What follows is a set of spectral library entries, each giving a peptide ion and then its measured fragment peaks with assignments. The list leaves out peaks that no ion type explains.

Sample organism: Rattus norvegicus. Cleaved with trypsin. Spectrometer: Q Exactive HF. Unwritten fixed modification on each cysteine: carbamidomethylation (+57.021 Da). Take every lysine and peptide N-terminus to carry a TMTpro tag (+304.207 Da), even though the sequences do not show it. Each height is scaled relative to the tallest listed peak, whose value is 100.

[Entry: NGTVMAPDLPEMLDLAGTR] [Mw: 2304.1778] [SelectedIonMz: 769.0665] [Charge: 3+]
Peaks
175.119 8.2 "y1", 185.092 5.9 "internal PD-CO", 199.108 6.3 "internal PE-CO", 213.087 31.9 "internal PD",
227.103 10.7 "internal PE", 284.125 6.7 "internal APD", 305.214 4.2 "whole tag", 326.171 6.5 "internal PDL",
333.188 4.9 "y3", 358.143 5.2 "internal PEM", 517.309 22.1 "y5", 559.316 14.9 "b3-H2O",
577.327 28.0 "b3", 586.253 5.7 "internal PEMLD", 632.335 12.2 "y6", 648.400 7.4 "a4",
658.385 10.7 "b4-H2O", 676.395 76.7 "b4", 745.420 12.6 "y7", 779.441 3.7 "a5",
807.436 49.5 "b5", 850.476 4.2 "a6", 876.461 19.3 "y8", 878.472 39.1 "b6",
1005.503 17.2 "y9", 1085.539 4.3 "y10-NH3", 1090.553 17.0 "b8", 1102.556 100.0 "y10",
1203.637 4.2 "b9", 1215.641 15.7 "y11", 1330.667 5.6 "y12", 1427.722 26.7 "y13"
Estimated confidence: 99%

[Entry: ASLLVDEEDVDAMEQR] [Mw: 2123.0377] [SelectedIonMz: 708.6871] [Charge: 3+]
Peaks
158.092 2.6 "y1-NH3", 175.119 11.6 "y1", 187.108 4.3 "internal VD-CO", 215.103 7.8 "internal VD",
217.082 7.7 "internal DE-CO", 227.066 2.1 "internal DE-H2O", 241.082 3.6 "internal EE-H2O", 245.077 16.9 "internal DE",
259.093 2.1 "internal EE", 286.151 4.2 "y2-NH3", 303.178 15.8 "y2", 305.215 4.0 "whole tag",
328.185 2.9 "internal LVD", 344.145 3.0 "internal VDE", 348.257 2.5 "a1", 356.109 5.2 "internal DEE-H2O",
374.120 5.1 "internal DEE", 376.252 8.1 "b1", 432.220 8.3 "y3", 445.273 3.1 "b2-H2O",
463.284 18.1 "b2", 489.147 5.0 "internal DEED", 548.373 12.6 "a3", 558.357 7.2 "b3-H2O",
563.260 11.5 "y4", 576.368 74.5 "b3", 634.298 39.1 "y5", 661.457 5.6 "a4",
689.452 100.0 "b4", 732.298 2.7 "y6-NH3", 749.325 48.9 "y6", 760.529 2.0 "a5",
788.521 33.5 "b5", 848.393 24.3 "y7", 903.547 20.9 "b6", 963.420 31.2 "y8",
1032.589 5.9 "b7", 1074.451 5.1 "y9-H2O", 1092.463 16.9 "y9", 1203.495 4.3 "y10-H2O",
1221.506 8.2 "y10", 1276.661 6.0 "b9", 1318.520 2.6 "y11-H2O", 1336.533 15.1 "y11",
1435.602 3.0 "y12"
Estimated confidence: 99%

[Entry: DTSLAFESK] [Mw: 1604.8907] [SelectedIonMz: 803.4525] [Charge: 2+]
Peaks
305.214 7.3 "whole tag", 420.241 13.5 "b1", 451.320 10.6 "y1", 493.294 1.2 "a2",
521.289 4.4 "b2", 538.352 14.6 "y2", 580.326 1.8 "a3", 590.311 1.5 "b3-H2O",
608.321 9.9 "b3", 649.384 1.7 "y3-H2O", 667.395 10.0 "y3", 693.411 5.6 "a4",
703.394 3.2 "b4-H2O", 721.405 13.9 "b4", 764.448 1.8 "a5", 792.442 22.5 "b5",
814.463 14.8 "y4", 885.500 14.1 "y5", 911.515 2.8 "a6", 939.510 12.7 "b6",
998.584 4.8 "y6", 1040.558 2.0 "a7", 1068.554 16.1 "b7", 1085.618 4.9 "y7",
1137.575 1.2 "b8-H2O", 1155.585 5.0 "b8", 1186.665 9.4 "y8", 1605.897 100.0 "parent"
Estimated confidence: 99%